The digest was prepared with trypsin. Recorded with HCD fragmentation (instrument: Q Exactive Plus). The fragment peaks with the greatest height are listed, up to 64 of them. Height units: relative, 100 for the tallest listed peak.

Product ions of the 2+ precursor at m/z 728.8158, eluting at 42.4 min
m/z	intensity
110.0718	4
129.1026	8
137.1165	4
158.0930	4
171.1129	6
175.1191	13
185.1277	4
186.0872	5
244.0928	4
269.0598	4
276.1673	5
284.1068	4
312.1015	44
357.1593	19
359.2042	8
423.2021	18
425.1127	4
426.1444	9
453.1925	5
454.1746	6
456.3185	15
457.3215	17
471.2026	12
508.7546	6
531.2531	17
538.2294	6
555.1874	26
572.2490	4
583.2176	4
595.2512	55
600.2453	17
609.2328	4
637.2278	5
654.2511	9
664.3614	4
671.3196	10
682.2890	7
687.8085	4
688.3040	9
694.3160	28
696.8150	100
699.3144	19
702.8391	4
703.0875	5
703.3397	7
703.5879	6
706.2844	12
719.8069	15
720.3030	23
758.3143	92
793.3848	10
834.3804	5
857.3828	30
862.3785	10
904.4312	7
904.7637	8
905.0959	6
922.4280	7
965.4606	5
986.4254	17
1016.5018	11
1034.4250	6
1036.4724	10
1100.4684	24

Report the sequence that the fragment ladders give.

Since the precursor at m/z 728.8158 has charge 2+, its neutral mass is 1455.617 Da.

y ladder, read from the C-terminal end, beginning with water plus a proton (19.018):
y1 175.1191: +156.1013 = R
y2 276.1673: +101.0482 = T
y3 423.2021: +147.0348 = M(+15.99)
y4 538.2294: +115.0273 = D
y5 595.2512: +57.0218 = G
y6 758.3143: +163.0631 = Y
y7 857.3828: +99.0685 = V
y8 986.4254: +129.0426 = E
y9 1100.4684: +114.0430 = N
From the last y ion to the intact peptide (MH+): 356.16 = a gap that could be C(+125.05) + K

Beginning at a proton (1.007), read the b ions from the N-terminus:
b2 357.1593: +356.1520 = a gap that could be C(+125.05) + K
b3 471.2026: +114.0433 = N
b4 600.2453: +129.0427 = E
b5 699.3144: +99.0691 = V
b6 862.3785: +163.0641 = Y
b8 1034.4250: +172.0465 = a gap that could be D + G
MH+ minus water minus the last b ion: 404.19 = a stretch of undetermined residues

Putting the steps together: <gap 356.1520>NEVYGDM(+15.99)TR. This is not a full sequence.

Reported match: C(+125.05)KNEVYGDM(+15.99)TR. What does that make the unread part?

- C(+125.05)K: calculated 356.152, observed 356.1520
The whole peptide comes to 1455.612 Da, against 1455.617 measured.

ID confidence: high, 99%
Peak assignments: prec-CH4SO++ at 696.8150, y6 at 758.3143, y5 at 595.2512, y7 at 857.3828, y6-CH4SO at 694.3160, y9 at 1100.4684, prec-NH3++ at 720.3030, b5 at 699.3144, b2 at 357.1593, y3 at 423.2021, b4 at 600.2453, y8 at 986.4254, y5-CH4SO at 531.2531, prec-H2O++ at 719.8069, y1 at 175.1191, b3 at 471.2026, b6 at 862.3785, y7-CH4SO at 793.3848, a5 at 671.3196, y9-CH4SO at 1036.4724, y3-CH4SO at 359.2042, y8-CH4SO at 922.4280, b5-NH3 at 682.2890, b3-NH3 at 454.1746, y4 at 538.2294, b8 at 1034.4250, a6 at 834.3804, y2 at 276.1673, b3-H2O at 453.1925, a4 at 572.2490, b4-NH3 at 583.2176, y1-NH3 at 158.0930, int NE at 244.0928